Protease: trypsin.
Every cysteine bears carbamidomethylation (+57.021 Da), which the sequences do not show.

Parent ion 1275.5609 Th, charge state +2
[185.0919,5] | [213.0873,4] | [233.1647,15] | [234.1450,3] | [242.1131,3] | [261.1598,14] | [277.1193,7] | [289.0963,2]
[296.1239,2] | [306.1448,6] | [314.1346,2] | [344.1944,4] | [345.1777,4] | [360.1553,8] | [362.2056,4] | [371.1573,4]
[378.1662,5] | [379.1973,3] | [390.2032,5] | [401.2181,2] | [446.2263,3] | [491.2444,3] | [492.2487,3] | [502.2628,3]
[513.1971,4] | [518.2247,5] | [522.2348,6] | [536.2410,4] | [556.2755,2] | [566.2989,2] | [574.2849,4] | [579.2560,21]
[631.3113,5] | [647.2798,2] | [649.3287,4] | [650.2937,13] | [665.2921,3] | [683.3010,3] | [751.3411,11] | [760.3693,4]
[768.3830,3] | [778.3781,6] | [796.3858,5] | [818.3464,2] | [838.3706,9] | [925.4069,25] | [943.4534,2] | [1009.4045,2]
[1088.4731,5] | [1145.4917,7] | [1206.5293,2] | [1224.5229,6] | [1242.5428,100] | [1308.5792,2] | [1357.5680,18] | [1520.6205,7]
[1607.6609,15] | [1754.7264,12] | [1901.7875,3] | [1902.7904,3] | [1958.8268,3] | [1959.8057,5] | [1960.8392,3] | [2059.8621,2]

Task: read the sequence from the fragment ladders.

Neutral mass 2549.107 Da (precursor m/z 1275.5609, 2+).

Stepping through the y ions from the C-terminus, beginning from water plus a proton (19.018):
y2 234.1450: +215.1272 = possibly K + S
y3 362.2056: +128.0606 = Q
y4 522.2348: +160.0292 = C(+57.02)
y5 579.2560: +57.0212 = G
y6 650.2937: +71.0377 = A
y7 751.3411: +101.0474 = T
y8 838.3706: +87.0295 = S
y9 925.4069: +87.0363 = S
y10 1088.4731: +163.0662 = Y
y11 1145.4917: +57.0186 = G
y12 1242.5428: +97.0511 = P
y13 1357.5680: +115.0252 = D
y14 1520.6205: +163.0525 = Y
y15 1607.6609: +87.0404 = S
y16 1754.7264: +147.0655 = F
y17 1901.7875: +147.0611 = F
y18 1958.8268: +57.0393 = G
y19 2059.8621: +101.0353 = T
What is left from the last y ion to MH+: 490.25 = a gap, not read here

Stepping through the b ions from the N-terminus, beginning from a proton (1.007):
b2 261.1598: +260.1525 = possibly F + L/I
b3 390.2032: +129.0434 = E
b4 491.2444: +101.0412 = T
b6 649.3287: +158.0843 = possibly A + S, or G + T
b7 796.3858: +147.0571 = F
b8 943.4534: +147.0676 = F
b 1308.5792: +365.1258 = a gap, not read here

Putting the steps together: [gap 260.1525]ETTGFFSYDPGYSSTAGCQ[gap 215.1272]. This is not a full sequence.

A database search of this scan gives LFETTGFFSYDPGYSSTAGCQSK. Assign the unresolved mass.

Gap 260.1525 -> LF (260.152)
Gap 215.1272 -> SK (215.127)
The whole peptide comes to 2549.106 Da, against 2549.107 measured.

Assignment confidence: 0.99
Identified fragments: y2 at 234.1450, y3 at 362.2056, y4 at 522.2348, y5 at 579.2560, y6 at 650.2937, y7 at 751.3411, y8 at 838.3706, y9 at 925.4069, y10 at 1088.4731, y11 at 1145.4917, y12 at 1242.5428, y13 at 1357.5680, y14 at 1520.6205, y15 at 1607.6609, y16 at 1754.7264, y17 at 1901.7875, y18 at 1958.8268, y19 at 2059.8621, b2 at 261.1598, b3 at 390.2032, b4 at 491.2444, b6 at 649.3287, b7 at 796.3858, b8 at 943.4534, b11 at 1308.5792, y3-H2O at 344.1944, y3-NH3 at 345.1777, y12-H2O at 1224.5229, b5-H2O at 574.2849, b6-H2O at 631.3113, b7-H2O at 778.3781, a2 at 233.1647, a7 at 768.3830, int. DP-CO at 185.0919, int. DP at 213.0873, int. FE at 277.1193, int. CQ at 289.0963, int. TGF at 306.1448, int. FET-H2O at 360.1553, int. FET at 378.1662, int. FSYD at 513.1971, y17 iso1 at 1902.7904, y18 iso1 at 1959.8057, y18 iso2 at 1960.8392